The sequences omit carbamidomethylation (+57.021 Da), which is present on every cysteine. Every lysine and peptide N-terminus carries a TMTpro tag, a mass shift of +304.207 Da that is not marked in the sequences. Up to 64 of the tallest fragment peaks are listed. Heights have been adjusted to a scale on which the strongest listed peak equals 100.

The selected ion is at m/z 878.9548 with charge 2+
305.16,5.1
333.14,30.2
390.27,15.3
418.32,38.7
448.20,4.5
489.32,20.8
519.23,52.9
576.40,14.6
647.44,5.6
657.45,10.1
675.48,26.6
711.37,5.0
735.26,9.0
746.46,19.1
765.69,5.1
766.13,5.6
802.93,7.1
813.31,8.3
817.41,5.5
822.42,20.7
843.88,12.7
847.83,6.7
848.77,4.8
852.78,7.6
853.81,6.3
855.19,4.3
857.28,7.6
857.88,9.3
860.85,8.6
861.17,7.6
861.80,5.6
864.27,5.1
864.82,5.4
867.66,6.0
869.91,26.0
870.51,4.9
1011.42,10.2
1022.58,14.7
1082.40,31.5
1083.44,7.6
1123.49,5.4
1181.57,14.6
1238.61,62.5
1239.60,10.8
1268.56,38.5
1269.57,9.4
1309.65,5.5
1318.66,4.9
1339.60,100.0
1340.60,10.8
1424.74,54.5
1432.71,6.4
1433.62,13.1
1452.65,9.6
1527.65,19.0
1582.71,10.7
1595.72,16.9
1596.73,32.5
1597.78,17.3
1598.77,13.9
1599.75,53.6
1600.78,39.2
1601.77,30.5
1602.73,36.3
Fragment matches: 333.14 -> y3 | 390.27 -> a1 | 418.32 -> b1 | 448.20 -> y4 | 489.32 -> b2 | 519.23 -> y5 | 576.40 -> b3 | 647.44 -> a4 | 657.45 -> b4-H2O | 675.48 -> b4 | 735.26 -> y7 | 746.46 -> b5 | 864.27 -> y8-H2O | 869.91 -> precursor-H2O++ | 1011.42 -> y9 | 1022.58 -> b7 | 1082.40 -> y10 | 1083.44 -> y10 iso1 | 1123.49 -> b8 | 1181.57 -> y11 | 1238.61 -> b9 | 1239.60 -> b9 iso1 | 1268.56 -> y12 | 1269.57 -> y12 iso1 | 1309.65 -> b10 | 1339.60 -> y13 | 1340.60 -> y13 iso1 | 1424.74 -> b11 | 1582.71 -> b13
Best candidate: IASVAEFTDADSAR
How sure: 0.99
PTMs: only the fixed ones
Precursor mass error: -0.8 ppm
Bonds covered: 11 of 13
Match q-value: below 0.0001
Protein: DNA-3-methyladenine glycosylase (KY5_5249, A0A291QFH0)
Location: 77-90
Organism: Streptomyces formicae
Order not shown by the fragments: E6-F7, S12-A13

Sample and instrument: Derived from Streptomyces formicae. Cleaved with trypsin. Instrument = Orbitrap Eclipse; fragmentation = CID. Fragment masses are of low resolution, good to about 0.5 m/z.